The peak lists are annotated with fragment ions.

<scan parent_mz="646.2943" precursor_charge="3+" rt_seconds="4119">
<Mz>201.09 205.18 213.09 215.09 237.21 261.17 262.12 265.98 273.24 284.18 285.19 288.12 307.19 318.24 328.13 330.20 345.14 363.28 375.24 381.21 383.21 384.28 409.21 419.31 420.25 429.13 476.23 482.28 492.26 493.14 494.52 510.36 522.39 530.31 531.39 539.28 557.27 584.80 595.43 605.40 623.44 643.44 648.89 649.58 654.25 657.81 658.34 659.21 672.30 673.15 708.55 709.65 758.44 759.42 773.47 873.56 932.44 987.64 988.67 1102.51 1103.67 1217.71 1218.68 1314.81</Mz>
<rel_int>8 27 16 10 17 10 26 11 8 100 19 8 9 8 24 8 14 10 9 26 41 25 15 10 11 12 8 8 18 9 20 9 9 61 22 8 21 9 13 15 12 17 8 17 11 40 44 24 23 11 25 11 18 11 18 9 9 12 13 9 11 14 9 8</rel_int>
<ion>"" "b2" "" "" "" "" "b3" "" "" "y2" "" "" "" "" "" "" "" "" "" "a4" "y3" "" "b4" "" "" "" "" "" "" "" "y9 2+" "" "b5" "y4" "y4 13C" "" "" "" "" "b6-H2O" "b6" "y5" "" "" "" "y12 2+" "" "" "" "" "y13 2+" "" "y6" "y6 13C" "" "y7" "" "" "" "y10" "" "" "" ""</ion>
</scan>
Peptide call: GFGFITPDDGGDDLFVHQ
Chance of being right: 99%
Alternatives: none
Mods: none
Formula: C88H121N21O29
Monoisotopic mass: 1935.8639 Da
Mass error: -1.5 ppm
Matched intensity: 46%
Cleavages seen: 13 of 17
Neutral mass: 1935.861 Da
Termini: one end was not made by the enzyme
Stretches of unproven order: G1-F2, P7-D8, H17-Q18

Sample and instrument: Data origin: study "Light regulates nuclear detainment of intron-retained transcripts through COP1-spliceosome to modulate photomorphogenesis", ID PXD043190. Species sampled: Arabidopsis thaliana. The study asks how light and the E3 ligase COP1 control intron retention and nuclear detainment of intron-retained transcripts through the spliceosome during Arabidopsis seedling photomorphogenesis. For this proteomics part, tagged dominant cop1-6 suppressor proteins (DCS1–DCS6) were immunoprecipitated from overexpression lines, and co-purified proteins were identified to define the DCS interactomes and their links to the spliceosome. Experimental condition: genotype: DCS4 overexpression (Flag tag); treatment: immunoprecipitation bait DCS4 (Flag tag). The digestion used trypsin. Instrument: Orbitrap Fusion, HCD. MS2 resolution: low (0.5 m/z tolerance).